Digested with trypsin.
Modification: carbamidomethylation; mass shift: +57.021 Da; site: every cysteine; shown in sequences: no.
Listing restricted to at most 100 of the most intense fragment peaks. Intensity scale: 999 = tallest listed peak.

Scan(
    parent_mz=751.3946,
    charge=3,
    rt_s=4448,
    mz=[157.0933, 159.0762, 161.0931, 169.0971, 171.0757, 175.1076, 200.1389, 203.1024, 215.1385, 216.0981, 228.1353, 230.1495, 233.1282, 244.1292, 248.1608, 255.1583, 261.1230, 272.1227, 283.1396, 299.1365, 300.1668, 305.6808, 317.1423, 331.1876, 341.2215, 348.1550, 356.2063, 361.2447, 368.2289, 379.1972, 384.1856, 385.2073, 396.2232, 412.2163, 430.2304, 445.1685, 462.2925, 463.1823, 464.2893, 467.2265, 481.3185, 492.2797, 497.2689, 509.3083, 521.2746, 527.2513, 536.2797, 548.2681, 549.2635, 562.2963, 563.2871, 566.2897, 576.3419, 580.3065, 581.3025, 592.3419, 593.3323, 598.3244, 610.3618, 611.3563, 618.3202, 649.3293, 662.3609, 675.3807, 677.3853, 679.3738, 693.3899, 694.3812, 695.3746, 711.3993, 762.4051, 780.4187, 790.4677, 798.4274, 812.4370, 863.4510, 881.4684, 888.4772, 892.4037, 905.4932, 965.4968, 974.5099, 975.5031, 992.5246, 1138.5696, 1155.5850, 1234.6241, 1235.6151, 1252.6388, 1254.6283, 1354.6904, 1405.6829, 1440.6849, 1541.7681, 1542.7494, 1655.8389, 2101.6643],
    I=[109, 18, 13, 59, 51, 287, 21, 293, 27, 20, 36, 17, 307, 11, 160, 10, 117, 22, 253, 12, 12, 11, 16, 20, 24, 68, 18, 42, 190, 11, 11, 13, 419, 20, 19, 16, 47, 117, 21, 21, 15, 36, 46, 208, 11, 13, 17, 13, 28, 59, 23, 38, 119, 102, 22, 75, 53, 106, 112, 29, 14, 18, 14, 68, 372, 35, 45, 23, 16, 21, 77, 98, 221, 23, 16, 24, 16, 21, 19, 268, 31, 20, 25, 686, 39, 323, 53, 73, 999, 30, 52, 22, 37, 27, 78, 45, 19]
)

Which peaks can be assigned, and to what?
248.1608: y2 +TK
361.2447: y3 +L
462.2925: y4 +T
576.3419: y5 +N
677.3853: y6 +T
790.4677: y7 +L
905.4932: y8 +D
992.5246: y9 +S
1155.5850: y10 +Y
1252.6388: y11 +P
1541.7681: y14 +TST
203.1024: b2 +TT
598.3244: b6
711.3993: b7 +I
230.1495: y2-H2O
888.4772: y8-NH3
974.5099: y9-H2O
975.5031: y9-NH3
1138.5696: y10-NH3
1234.6241: y11-H2O
1235.6151: y11-NH3
467.2265: b5-H2O
580.3065: b6-H2O
693.3899: b7-H2O
694.3812: b7-NH3
881.4684: b9-H2O
175.1076: a2
169.0971: internal-PA
200.1389: internal-NI-CO
215.1385: internal-IT
216.0981: internal-TN
228.1353: internal-NI
233.1282: internal-PY-CO
261.1230: internal-PY
283.1396: internal-PAN
348.1550: internal-PYS
384.1856: internal-TPAN
396.2232: internal-PANI
430.2304: internal-LTNT
463.1823: internal-PYSD
509.3083: internal-PANII

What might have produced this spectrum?
TTPANIITSTPYSDLTNTLTK
ID confidence: high, 99%

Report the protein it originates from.
Uncharacterized protein (SMACR_04656, A0A8S8ZA73), residues 5 to 25.

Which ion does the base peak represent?
That peak, m/z 1252.6388, is y11: the last 11 residues (PYSDLTNTLTK), charge 1+.

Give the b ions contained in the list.
b2, b6 and b7.